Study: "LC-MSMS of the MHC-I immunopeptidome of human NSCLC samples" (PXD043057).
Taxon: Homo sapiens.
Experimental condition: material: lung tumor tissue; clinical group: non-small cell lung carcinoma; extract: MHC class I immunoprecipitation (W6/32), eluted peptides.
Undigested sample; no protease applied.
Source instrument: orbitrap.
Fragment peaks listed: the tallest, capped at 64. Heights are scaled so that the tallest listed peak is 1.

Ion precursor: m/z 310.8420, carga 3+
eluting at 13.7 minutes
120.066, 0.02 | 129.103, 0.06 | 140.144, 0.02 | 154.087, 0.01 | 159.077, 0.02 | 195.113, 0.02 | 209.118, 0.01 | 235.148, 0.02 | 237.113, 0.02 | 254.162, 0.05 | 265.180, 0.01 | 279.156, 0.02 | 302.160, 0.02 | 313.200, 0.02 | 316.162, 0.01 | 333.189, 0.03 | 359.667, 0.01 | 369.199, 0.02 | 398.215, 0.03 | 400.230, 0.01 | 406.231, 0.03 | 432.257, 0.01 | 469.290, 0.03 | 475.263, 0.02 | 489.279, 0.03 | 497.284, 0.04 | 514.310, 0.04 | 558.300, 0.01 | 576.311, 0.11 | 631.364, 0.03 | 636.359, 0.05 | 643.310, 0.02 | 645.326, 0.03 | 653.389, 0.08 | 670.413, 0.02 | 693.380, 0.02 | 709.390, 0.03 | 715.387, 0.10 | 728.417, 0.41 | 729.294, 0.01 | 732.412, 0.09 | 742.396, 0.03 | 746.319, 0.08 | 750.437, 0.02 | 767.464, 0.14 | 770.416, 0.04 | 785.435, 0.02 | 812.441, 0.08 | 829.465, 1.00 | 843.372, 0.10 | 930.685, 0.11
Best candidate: TPRSGVRGT - 99%
Modified residues: none
Formula: C37H67N15O13
Theoretical neutral mass: 929.5043 Da
Error: -0.1 ppm
Matched intensity: 54%
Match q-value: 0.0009
Protein match: DNA replication licensing factor MCM4 (MCM4, P33991)
Location: 102-110
Species: Homo sapiens
Order taken from the database: R7-G8
Interpreted peaks:
120.066, 0.02 (y1) | 129.103, 0.06 (unassigned) | 140.144, 0.02 (unassigned) | 154.087, 0.01 (unassigned) | 159.077, 0.02 (y2-H2O) | 195.113, 0.02 (unassigned) | 209.118, 0.01 (unassigned) | 235.148, 0.02 (unassigned) | 237.113, 0.02 (unassigned) | 254.162, 0.05 (int. PR) | 265.180, 0.01 (unassigned) | 279.156, 0.02 (unassigned) | 302.160, 0.02 (unassigned) | 313.200, 0.02 (int. GVR) | 316.162, 0.01 (y3-NH3) | 333.189, 0.03 (y3) | 359.667, 0.01 (unassigned) | 369.199, 0.02 (unassigned) | 398.215, 0.03 (int. PRSG) | 400.230, 0.01 (int. RSGV) | 406.231, 0.03 (b8²⁺) | 432.257, 0.01 (y4) | 469.290, 0.03 (unassigned) | 475.263, 0.02 (unassigned) | 489.279, 0.03 (y5) | 497.284, 0.04 (int. PRSGV) | 514.310, 0.04 (unassigned) | 558.300, 0.01 (y6-H2O) | 576.311, 0.11 (y6) | 631.364, 0.03 (unassigned) | 636.359, 0.05 (unassigned) | 643.310, 0.02 (unassigned) | 645.326, 0.03 (unassigned) | 653.389, 0.08 (int. PRSGVR) | 670.413, 0.02 (unassigned) | 693.380, 0.02 (unassigned) | 709.390, 0.03 (unassigned) | 715.387, 0.10 (y7-NH3) | 728.417, 0.41 (unassigned) | 729.294, 0.01 (unassigned) | 732.412, 0.09 (y7) | 742.396, 0.03 (unassigned) | 746.319, 0.08 (unassigned) | 750.437, 0.02 (unassigned) | 767.464, 0.14 (unassigned) | 770.416, 0.04 (unassigned) | 785.435, 0.02 (unassigned) | 812.441, 0.08 (y8-NH3) | 829.465, 1.00 (y8) | 843.372, 0.10 (unassigned) | 930.685, 0.11 (unassigned)